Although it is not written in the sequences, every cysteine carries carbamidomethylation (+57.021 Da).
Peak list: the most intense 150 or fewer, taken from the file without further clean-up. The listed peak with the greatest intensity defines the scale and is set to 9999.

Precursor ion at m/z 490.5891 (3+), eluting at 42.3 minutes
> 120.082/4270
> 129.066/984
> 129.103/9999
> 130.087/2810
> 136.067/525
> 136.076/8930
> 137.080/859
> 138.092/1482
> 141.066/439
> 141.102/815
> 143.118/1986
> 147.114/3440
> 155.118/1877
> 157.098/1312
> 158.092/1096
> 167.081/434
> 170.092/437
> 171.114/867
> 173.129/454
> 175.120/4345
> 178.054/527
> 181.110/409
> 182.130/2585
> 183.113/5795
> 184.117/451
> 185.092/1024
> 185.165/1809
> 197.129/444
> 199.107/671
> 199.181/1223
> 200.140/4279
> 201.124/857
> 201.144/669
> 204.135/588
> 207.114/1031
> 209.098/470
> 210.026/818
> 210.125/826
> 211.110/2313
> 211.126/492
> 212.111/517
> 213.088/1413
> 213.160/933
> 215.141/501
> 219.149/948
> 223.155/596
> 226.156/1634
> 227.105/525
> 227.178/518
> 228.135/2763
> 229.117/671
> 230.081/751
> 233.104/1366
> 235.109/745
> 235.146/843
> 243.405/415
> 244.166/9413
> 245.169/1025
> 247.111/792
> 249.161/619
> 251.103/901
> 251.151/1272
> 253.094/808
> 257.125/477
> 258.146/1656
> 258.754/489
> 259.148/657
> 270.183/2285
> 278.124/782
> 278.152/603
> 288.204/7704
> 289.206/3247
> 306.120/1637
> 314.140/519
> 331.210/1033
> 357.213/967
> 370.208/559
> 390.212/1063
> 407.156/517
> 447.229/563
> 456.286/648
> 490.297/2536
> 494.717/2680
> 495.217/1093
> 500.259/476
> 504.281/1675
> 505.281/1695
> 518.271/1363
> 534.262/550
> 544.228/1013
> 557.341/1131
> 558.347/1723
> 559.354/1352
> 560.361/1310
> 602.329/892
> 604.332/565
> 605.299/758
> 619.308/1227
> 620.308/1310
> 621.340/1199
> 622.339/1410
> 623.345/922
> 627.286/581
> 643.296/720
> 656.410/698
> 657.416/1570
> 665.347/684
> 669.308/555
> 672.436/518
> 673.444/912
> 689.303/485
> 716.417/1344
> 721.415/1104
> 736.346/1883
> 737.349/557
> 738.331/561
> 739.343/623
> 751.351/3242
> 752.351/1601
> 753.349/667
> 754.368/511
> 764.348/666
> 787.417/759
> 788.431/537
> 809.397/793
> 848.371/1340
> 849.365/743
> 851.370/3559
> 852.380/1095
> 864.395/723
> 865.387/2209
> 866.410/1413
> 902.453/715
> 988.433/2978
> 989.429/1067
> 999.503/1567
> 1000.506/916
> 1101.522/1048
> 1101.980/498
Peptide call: VGVILHDMSQSQR
Confidence: very high, 98%
PTMs: none
Error: -0.1 ppm
Bonds covered: 9 of 12
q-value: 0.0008
Observed mass: 1468.745 Da
Residues the ladder does not order: V1-G2, V3-I4, S11-Q12
Ion assignments: [(129.103, "a2"), (157.098, "b2"), (158.092, "y1-NH3"), (175.120, "y1"), (390.212, "y3"), (494.717, "y8^2"), (495.217, "y8^2 iso1"), (500.259, "y4-H2O"), (518.271, "y4"), (605.299, "y5"), (716.417, "b7-H2O"), (736.346, "y6"), (737.349, "y6 iso1"), (851.370, "y7"), (852.380, "y7 iso1"), (988.433, "y8"), (989.429, "y8 iso1"), (1101.522, "y9")]

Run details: Conditions of this sample: organism: Clostridium kluyveri-dominated enrichment culture; material: cell pellet; medium: mineral medium. Digestion enzyme: trypsin. Fragmentation: HCD; instrument: Q Exactive.